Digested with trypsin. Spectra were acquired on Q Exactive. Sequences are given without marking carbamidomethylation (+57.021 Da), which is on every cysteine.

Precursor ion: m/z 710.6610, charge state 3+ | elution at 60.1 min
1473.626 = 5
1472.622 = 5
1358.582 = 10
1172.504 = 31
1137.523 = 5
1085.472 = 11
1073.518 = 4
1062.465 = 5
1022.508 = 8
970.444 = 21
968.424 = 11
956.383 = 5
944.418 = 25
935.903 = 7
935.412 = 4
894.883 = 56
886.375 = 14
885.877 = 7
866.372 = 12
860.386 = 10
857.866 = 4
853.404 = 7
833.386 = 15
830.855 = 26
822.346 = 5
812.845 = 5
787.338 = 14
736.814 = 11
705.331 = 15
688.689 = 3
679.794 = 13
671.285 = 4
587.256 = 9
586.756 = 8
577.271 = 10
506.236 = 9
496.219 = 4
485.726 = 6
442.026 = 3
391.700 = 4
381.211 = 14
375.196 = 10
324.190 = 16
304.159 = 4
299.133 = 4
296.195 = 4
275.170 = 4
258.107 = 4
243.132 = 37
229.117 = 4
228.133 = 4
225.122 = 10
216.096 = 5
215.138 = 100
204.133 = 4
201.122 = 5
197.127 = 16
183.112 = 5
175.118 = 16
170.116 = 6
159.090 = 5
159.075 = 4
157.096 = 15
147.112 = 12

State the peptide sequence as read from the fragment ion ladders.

Charge 3+ and m/z 710.6610 put the neutral mass of the precursor at 2128.961 Da.

From a start of water plus a proton (19.018), the y ions read from the C-terminal end:
y1 175.118: +156.100 = R
y2 304.159: +129.041 = E
y3 375.196: +71.037 = A
y4 506.236: +131.040 = M
y5 577.271: +71.035 = A
y6 705.331: +128.060 = Q
y7 833.386: +128.055 = Q
y8 970.444: +137.058 = H
y9 1085.472: +115.028 = D
y10 1172.504: +87.032 = S
y11 1358.582: +186.078 = W
y12 1472.622: +114.040 = N
How far from the last y ion to MH+? 657.35 = an open gap

Partial sequence: [gap 657.35]NWSDHQQAMAER.

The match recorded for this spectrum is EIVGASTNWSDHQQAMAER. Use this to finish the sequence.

657.35: EIVGAST, 657.333 by calculation
Whole peptide: calculated 2128.960 Da, measured 2128.961.

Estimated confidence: 99%
Ion assignments: {"157.10": "int. VG", "159.08": "int. AS", "159.09": "imm. W", "175.12": "y1", "215.14": "a2", "216.10": "int. TN", "225.12": "b2-H2O", "228.13": "int. VGA", "243.13": "b2", "304.16": "y2", "324.19": "b3-H2O", "375.20": "y3", "381.21": "b4-H2O", "485.73": "y8++", "506.24": "y4", "577.27": "y5", "586.76": "y10++", "587.26": "y10++ M+1", "671.29": "y11-NH3++", "679.79": "y11++", "705.33": "y6", "736.81": "y12++", "787.34": "y13++", "822.35": "y14-NH3++", "830.86": "y14++", "833.39": "y7", "857.87": "y15-NH3++", "866.37": "y15++", "885.88": "y16-H2O++", "886.38": "y16-NH3++", "894.88": "y16++", "935.41": "y17-H2O++", "935.90": "y17-NH3++", "944.42": "y17++", "970.44": "y8", "1085.47": "y9", "1172.50": "y10", "1358.58": "y11", "1472.62": "y12", "1473.63": "y12 M+1"}